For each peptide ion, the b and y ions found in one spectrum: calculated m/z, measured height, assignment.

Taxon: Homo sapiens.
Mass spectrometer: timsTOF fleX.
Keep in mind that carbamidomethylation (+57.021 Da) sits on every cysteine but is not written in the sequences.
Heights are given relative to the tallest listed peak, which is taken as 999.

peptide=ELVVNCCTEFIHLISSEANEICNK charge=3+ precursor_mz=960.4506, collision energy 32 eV
342.202,461[b3] 421.186,241[y3] 441.271,714[b4] 534.270,395[y4] 777.356,395[y6] 808.384,626[b13 2+] 887.943,779[y15 2+] 952.465,571[y16 2+]
1002.988,999[y17 2+] 1151.500,110[y10] 1220.041,121[y20 2+] 1230.083,538[b21 2+] 1269.575,472[y21 2+]

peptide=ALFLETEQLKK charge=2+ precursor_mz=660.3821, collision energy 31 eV
332.197,999[b3] 516.350,705[y4] 574.324,691[b5] 645.393,735[y5] 746.441,676[y6] 875.483,691[y7] 988.567,911[y8] 1135.636,749[y9]
1173.651,632[b10]

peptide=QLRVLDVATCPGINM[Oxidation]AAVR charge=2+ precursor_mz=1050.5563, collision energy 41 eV
610.404,782[b5] 725.430,541[b6] 824.499,903[b7] 847.445,795[y8] 895.536,999[b8] 944.498,602[y9] 1205.577,120[y11] 1276.614,638[y12]
1375.682,289[y13] 1490.709,253[y14]

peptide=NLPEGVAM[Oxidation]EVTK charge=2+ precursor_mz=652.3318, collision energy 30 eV
623.307,184[y5] 694.344,999[y6] 850.434,387[y8] 1056.503,836[b10] 1076.529,550[y10]

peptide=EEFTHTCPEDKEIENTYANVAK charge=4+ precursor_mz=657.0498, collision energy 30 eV
317.218,999[y3] 502.298,886[y5] 566.224,905[b9 2+] 644.267,452[b5] 665.362,659[y6] 766.409,452[y7] 1009.495,603[y9]

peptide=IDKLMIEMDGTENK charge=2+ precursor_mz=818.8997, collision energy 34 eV
357.213,613[b3] 470.297,573[b4] 548.267,440[y5] 601.338,306[b5] 663.294,693[y6] 714.422,679[b6] 794.335,679[y7] 843.464,173[b7]
923.378,999[y8] 1036.462,613[y9] 1089.532,293[b9] 1167.502,613[y10] 1247.601,160[b11] 1280.586,679[y11] 1376.644,706[b12] 1490.687,506[b13]

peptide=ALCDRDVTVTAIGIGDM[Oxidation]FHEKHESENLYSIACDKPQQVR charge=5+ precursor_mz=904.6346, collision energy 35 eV
515.759,666[y8 2+] 566.277,435[b10 2+] 601.795,629[b11 2+] 651.335,786[y11 2+] 658.337,592[b12 2+] 686.848,999[b13 2+] 731.314,213[b6] 743.390,546[b14 2+]
755.452,259[y6] 829.414,435[b16 2+] 870.479,574[y7] 931.430,250[b8] 1030.499,240[b9] 1030.510,398[y8] 1131.546,675[b10]

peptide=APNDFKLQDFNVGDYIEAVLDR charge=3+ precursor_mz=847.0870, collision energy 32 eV
283.140,403[b3] 290.146,462[y2] 489.766,999[y8 2+] 502.298,520[y4] 573.336,495[y5] 625.325,613[y11 2+] 645.809,646[b11 2+] 673.330,437[b6]
682.346,756[y12 2+] 695.344,781[b12 2+] 702.378,680[y6] 781.368,638[b14 2+] 815.462,218[y7] 914.473,84[b8] 919.441,428[b16 2+] 978.525,277[y8]
1093.552,327[y9] 1150.574,336[y10] 1249.642,294[y11] 1363.685,420[y12]

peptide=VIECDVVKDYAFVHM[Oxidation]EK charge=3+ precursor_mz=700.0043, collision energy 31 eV
642.308,572[y10 2+] 646.813,434[b11 2+] 659.318,269[y5] 691.842,331[y11 2+] 798.890,241[y13 2+] 877.424,62[y7] 878.905,496[y14 2+] 911.929,999[b15 2+]
943.427,379[y15 2+] 999.969,420[y16 2+] 1040.487,317[y8]

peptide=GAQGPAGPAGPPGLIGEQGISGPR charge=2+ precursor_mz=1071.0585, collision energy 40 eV
329.193,465[y3] 416.225,568[y4] 482.236,620[b6] 539.257,190[b7] 636.310,999[b8] 707.347,155[b9] 714.389,861[y7] 764.369,620[b10]
900.453,775[y9] 1013.537,792[y10] 1126.621,810[y11] 1128.580,620[b14] 1241.664,999[b15] 1280.696,172[y13] 1377.749,758[y14] 1555.786,327[b18]
1602.860,190[y17]

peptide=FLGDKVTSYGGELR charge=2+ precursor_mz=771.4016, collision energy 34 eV
531.289,648[y5] 561.303,368[b5] 660.372,543[b6] 781.384,386[y7] 882.432,929[y8] 981.500,999[y9] 1224.622,911[y11]

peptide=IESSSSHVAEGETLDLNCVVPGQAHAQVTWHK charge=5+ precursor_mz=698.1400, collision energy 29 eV
571.299,197[y4] 657.794,475[b13 2+] 680.349,508[y12 2+] 729.884,399[y13 2+] 771.850,999[b15 2+] 779.418,573[y14 2+] 798.426,328[y6] 828.392,366[b16 2+]
859.433,382[y15 2+] 898.427,246[b9] 916.455,279[y16 2+] 965.428,355[b18 2+] 1006.522,366[y8] 1027.469,126[b10] 1030.510,360[y18 2+] 1077.559,224[y9]

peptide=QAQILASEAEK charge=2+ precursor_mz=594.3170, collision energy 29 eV
347.193,478[y3] 441.246,446[b4] 554.330,468[b5] 563.267,903[y5] 625.367,96[b6] 634.304,712[y6] 712.399,489[b7] 747.388,542[y7]
860.472,999[y8] 912.479,500[b9] 988.531,425[y9] 1059.568,563[y10]